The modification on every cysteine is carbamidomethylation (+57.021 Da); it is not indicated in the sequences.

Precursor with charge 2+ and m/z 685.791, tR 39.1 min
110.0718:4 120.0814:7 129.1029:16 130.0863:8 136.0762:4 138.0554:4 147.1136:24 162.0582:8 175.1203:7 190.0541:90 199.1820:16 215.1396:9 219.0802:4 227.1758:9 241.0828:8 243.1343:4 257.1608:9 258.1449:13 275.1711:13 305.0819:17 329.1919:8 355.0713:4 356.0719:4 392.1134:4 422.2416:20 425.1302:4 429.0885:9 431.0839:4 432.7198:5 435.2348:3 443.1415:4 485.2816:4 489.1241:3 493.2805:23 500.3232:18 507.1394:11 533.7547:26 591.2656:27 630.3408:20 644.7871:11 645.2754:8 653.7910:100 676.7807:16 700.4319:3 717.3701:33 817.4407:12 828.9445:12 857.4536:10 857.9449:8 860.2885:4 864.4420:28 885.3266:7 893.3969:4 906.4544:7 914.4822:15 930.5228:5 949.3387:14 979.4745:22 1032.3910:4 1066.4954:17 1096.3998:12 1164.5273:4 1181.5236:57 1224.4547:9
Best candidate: [+42.0106]-M[+15.9949]DSDFSHAFQK (firm)
Modifications: acetylation on the N-terminus and oxidation on M1
Elemental formula: C59H83N15O21S
Share of listed intensity explained: 75%
Cleavages seen: 10 of 10
Precursor neutral mass: 1369.567 Da
Order taken from the database: none
Peak identities: prec-64^2+ = 653.79, b1 = 190.05, y10 = 1181.52, y6 = 717.37, y7 = 864.44, y10^2+ = 591.27, y9^2+ = 533.75, y1 = 147.11, y4 = 493.28, y8 = 979.47, y3 = 422.24, y5 = 630.34, y9 = 1066.50, b2 = 305.08, prec-18^2+ = 676.78, y1-18 = 129.10, b8 = 949.34, y2-17 = 258.14, y2 = 275.17, b9 = 1096.40, b4 = 507.14, b10 = 1224.45, y2-18 = 257.16, y1-17 = 130.09, a1 = 162.06, b2-64 = 241.08, Imm-F = 120.08, y7^2+ = 432.72, b7-18 = 860.29, b3 = 392.11, Imm-H = 110.07, b4-64 = 443.14, b4-18 = 489.12

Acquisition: Sample from Homo sapiens. Protease: trypsin. Fragmentation = HCD.